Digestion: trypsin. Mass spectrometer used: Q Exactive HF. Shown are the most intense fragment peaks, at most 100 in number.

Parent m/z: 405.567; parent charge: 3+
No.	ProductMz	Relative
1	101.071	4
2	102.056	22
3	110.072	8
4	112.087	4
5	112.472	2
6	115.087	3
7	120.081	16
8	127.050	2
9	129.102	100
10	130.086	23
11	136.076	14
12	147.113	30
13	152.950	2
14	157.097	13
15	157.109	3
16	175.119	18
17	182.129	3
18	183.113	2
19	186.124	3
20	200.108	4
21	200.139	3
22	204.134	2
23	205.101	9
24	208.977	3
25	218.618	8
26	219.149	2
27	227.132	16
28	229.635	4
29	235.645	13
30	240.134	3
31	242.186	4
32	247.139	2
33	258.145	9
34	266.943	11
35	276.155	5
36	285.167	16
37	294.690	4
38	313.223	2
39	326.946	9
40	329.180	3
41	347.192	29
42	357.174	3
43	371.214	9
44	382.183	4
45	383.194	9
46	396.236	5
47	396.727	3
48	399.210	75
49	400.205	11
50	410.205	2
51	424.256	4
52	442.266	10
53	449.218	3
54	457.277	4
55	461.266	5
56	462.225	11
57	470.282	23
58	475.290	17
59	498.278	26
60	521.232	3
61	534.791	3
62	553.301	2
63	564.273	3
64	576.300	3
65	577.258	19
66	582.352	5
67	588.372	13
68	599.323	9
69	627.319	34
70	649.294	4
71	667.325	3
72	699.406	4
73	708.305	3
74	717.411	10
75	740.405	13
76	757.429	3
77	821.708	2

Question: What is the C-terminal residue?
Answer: Lysine (K)

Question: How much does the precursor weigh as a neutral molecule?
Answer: The m/z less the proton mass (1.00728), all multiplied by 3, is 1213.679 Da.

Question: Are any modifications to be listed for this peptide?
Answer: None to report.

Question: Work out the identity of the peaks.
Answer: 101.07 [imm Q] | 102.06 [imm E] | 112.09 [imm R-NH3] | 129.10 [y1-H2O] | 130.09 [y1-NH3] | 147.11 [y1] | 200.11 [b3++] | 200.14 [internal KA] | 229.64 [y4-NH3++] | 242.19 [internal LK] | 258.15 [y2-H2O] | 276.16 [y2] | 285.17 [b2] | 294.69 [y5++] | 313.22 [internal LKA] | 329.18 [y3-H2O] | 347.19 [y3] | 371.21 [a3] | 382.18 [b3-NH3] | 399.21 [b3] | 442.27 [internal ELKA] | 457.28 [y4-H2O] | 461.27 [b8-H2O++] | 470.28 [a4] | 475.29 [y4] | 498.28 [b4] | 534.79 [b9++] | 588.37 [y5] | 599.32 [a5] | 627.32 [b5] | 699.41 [y6-H2O] | 717.41 [y6] | 740.41 [b6]

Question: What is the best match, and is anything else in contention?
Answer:
1) RQNVELKAEK	99%

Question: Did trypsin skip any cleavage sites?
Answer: The number of missed sites is 2: after R1 and K7.

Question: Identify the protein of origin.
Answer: Asparaginyl-tRNA synthetase (NARS2, Q96I59), residues 105 to 114.